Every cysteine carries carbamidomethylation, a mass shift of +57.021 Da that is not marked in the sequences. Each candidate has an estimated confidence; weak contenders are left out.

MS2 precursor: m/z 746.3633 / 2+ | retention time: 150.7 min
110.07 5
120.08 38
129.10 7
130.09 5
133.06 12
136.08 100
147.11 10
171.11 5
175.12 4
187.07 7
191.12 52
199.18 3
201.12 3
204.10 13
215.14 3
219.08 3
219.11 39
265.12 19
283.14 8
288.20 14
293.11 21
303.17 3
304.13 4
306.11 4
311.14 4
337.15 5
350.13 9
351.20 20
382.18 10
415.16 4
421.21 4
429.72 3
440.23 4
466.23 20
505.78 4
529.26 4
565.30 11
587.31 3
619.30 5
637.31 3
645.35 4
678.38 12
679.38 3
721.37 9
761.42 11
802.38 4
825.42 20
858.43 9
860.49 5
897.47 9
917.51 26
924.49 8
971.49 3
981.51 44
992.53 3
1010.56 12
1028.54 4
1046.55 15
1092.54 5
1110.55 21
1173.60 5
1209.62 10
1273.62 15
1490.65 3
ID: AFYEGVM(ox)LVDGFK, probability 0.99
Calculated monoisotopic mass: 1490.7116 Da | Intensity explained: 77% | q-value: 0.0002 | Source protein: Leucine--tRNA ligase, cytoplasmic (LARS, A0A8V0Z3U7) | Position in protein: 513-525 | Organism: Gallus gallus | Measured neutral mass: 1490.712 Da
Labelled peaks: y1 147.11 | y3 351.20 | y4 466.23 | y5 565.30 | y6 678.38 | y7 825.42 | y8 924.49 | y9 981.51 | y10 1110.55 | y11 1273.62 | y11 2+ 637.31 | b2 219.11 | b3 382.18 | y1-H2O 129.10 | y1-NH3 130.09 | y7-CH4SO 761.42 | y8-CH4SO 860.49 | y9-CH4SO 917.51 | y10-CH4SO 1046.55 | y10-H2O 1092.54 | y11-CH4SO 1209.62 | a2 191.12 | internal EG 187.07 | internal YE-CO 265.12 | internal FY-CO 283.14 | internal YE 293.11 | internal GVM(ox) 304.13 | internal FY 311.14 | internal YEG 350.13 | imm F 120.08 | imm Y 136.08

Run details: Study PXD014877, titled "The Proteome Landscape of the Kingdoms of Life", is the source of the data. Sample conditions: organism: Gallus gallus; fraction: high-pH fraction 7. Enzyme used for proteolysis: trypsin. These are HCD spectra acquired on Q Exactive.